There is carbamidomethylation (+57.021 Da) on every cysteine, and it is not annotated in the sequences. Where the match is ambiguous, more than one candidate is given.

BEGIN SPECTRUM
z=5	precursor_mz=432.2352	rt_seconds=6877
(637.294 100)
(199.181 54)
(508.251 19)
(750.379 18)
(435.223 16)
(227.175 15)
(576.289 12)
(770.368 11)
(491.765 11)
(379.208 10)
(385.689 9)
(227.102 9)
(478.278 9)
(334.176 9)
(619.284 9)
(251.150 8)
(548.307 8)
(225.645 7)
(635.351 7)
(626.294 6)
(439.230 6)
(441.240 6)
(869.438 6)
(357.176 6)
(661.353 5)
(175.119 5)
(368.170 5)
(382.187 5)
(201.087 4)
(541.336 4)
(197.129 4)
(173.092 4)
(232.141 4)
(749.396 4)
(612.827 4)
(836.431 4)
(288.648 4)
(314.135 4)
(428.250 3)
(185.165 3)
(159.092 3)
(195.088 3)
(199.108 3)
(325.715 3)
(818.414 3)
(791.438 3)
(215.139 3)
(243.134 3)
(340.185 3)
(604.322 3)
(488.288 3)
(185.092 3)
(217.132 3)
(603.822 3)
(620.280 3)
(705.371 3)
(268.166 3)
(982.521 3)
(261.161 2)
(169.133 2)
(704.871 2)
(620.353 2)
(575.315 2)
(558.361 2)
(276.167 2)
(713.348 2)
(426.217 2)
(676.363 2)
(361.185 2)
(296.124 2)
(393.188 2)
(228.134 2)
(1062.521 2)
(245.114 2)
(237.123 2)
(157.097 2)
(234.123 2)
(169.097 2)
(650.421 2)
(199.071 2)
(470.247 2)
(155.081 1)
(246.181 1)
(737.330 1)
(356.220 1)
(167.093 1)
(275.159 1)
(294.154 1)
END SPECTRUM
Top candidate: IHAVAQESPELLVGHHYTR, highly likely, 90%
Mods: none
Molecular formula: C96H149N29O28
Mass error: +12.5 ppm
Share of listed intensity explained: 32%
Neutral mass: 2156.140 Da
Residues whose order the peaks leave open: I1-H2, A3-Q6
Annotated peaks:
175.119,y1
251.150,b2
276.167,y2
288.648,y4 2+
294.154,internal VGH
296.124,internal ESP-H2O
314.135,internal ESP
340.185,internal PEL
356.220,internal ELL
357.176,y5 2+
379.208,internal HAVA
385.689,y6 2+
426.217,y7-H2O 2+
435.223,y7 2+
439.230,y3
441.240,y11 3+
470.247,y12 3+
491.765,y8 2+
548.307,y9 2+
576.289,y4
603.822,y10-H2O 2+
604.322,y10-H2O 2+ 13C
612.827,y10 2+
620.353,b6
661.353,y11 2+
704.871,y12 2+
705.371,y12 2+ 13C
713.348,y5
749.396,b7
770.368,y6
818.414,b8-H2O
836.431,b8
869.438,y7
982.521,y8
1062.521,b10

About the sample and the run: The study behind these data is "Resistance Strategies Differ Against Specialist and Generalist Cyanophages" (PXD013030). Recorded for this sample: organism: Synechococcus; treatment: cyanophage infection. The sample was digested using trypsin. Spectra from Q Exactive, fragmentation method HCD.